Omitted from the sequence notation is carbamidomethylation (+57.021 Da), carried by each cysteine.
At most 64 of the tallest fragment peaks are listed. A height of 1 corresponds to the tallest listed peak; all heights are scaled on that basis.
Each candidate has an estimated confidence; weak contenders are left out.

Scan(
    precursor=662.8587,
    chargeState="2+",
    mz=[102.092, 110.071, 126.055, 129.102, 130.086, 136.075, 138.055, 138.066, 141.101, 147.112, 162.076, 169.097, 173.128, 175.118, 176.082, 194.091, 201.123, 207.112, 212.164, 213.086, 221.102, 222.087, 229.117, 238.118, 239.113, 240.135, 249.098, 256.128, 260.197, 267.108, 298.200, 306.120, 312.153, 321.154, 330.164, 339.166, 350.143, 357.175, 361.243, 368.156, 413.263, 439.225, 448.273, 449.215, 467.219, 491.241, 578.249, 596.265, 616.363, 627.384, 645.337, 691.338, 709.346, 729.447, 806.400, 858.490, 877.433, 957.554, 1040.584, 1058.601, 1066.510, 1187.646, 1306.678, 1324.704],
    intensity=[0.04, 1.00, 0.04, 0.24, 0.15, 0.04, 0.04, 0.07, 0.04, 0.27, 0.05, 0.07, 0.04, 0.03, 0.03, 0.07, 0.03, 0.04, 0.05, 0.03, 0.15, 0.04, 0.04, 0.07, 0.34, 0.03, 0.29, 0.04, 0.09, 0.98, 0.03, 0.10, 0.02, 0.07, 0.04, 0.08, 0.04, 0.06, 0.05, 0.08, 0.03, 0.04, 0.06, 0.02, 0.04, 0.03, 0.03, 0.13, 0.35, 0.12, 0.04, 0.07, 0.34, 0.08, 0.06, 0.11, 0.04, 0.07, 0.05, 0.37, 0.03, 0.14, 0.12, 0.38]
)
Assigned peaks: imm(H) at 110.071, y1-H2O at 129.102, y1-NH3 at 130.086, int PA-CO at 141.101, y1 at 147.112, int PA at 169.097, int TV-CO at 173.128, int TV at 201.123, int VE at 229.117, int PAS-H2O at 238.118, a2 at 239.113, b2-H2O at 249.098, int PAS at 256.128, y2 at 260.197, b2 at 267.108, int ETV-H2O at 312.153, int ETV at 330.164, b3-H2O at 350.143, int PAST at 357.175, y3 at 361.243, b3 at 368.156, b8++ at 439.225, y4 at 448.273, b4-H2O at 449.215, b4 at 467.219, b5-H2O at 578.249, b5 at 596.265, y6 at 616.363, b6-H2O at 691.338, b6 at 709.346, y7 at 729.447, b7 at 806.400, y8 at 858.490, b8 at 877.433, y9 at 957.554, y10-H2O at 1040.584, y10 at 1058.601, y11 at 1187.646, precursor at 1324.704
Proposed peptide: HETVELPASTIK (high, 99%)
Modifications: none
Theoretical neutral mass: 1323.7034 Da
Bonds covered: 11 of 11
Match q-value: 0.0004
Neutral mass: 1323.703 Da
Residues the ladder does not order: none

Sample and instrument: Digestion protease: trypsin. Tandem mass spectra were obtained on Q Exactive. Fragments with a clear isotope pattern were recalculated as singly charged ions.